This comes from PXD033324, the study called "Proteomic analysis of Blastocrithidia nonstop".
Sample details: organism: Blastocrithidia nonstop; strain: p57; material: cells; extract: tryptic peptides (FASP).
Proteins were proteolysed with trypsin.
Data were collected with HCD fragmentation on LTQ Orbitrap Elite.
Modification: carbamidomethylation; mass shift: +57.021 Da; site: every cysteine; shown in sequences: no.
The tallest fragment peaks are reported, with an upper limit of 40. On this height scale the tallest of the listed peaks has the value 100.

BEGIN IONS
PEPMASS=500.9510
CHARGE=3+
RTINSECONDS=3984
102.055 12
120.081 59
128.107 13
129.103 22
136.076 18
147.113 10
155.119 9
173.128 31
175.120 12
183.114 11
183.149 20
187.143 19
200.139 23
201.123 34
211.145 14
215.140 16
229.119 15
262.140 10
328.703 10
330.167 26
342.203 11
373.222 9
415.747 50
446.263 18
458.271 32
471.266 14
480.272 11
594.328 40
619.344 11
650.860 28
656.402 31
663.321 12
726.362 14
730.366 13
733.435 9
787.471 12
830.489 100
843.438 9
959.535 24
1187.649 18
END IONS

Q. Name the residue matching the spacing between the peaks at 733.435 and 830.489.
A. With a residue mass of 97.053, proline (P) matches the gap of 97.054.

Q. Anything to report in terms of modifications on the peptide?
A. Negative.

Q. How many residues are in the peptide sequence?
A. Length: 13 residues.

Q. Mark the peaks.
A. 102.055 imm(E); 120.081 imm(F); 173.128 a2; 175.120 y1; 183.114 b2-H2O; 187.143 int. TL-CO; 201.123 b2; 215.140 int. TL; 229.119 int. LD; 330.167 int. TLD; 342.203 int. LDI; 373.222 int. PFK; 415.747 y7 2+; 458.271 y4; 471.266 y8-H2O 2+; 480.272 y8 2+; 594.328 y10 2+; 650.860 y11 2+; 733.435 y6; 830.489 y7; 959.535 y8; 1187.649 y10

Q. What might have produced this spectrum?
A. VTLDIEPFKPVSR
How sure: firm, 99%
Other possibilities: none

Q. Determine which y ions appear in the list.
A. y1, y4, y6, y7, y8, y10 and y11.

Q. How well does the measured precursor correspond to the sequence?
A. Expected m/z 500.9522; deviation -2.4 ppm.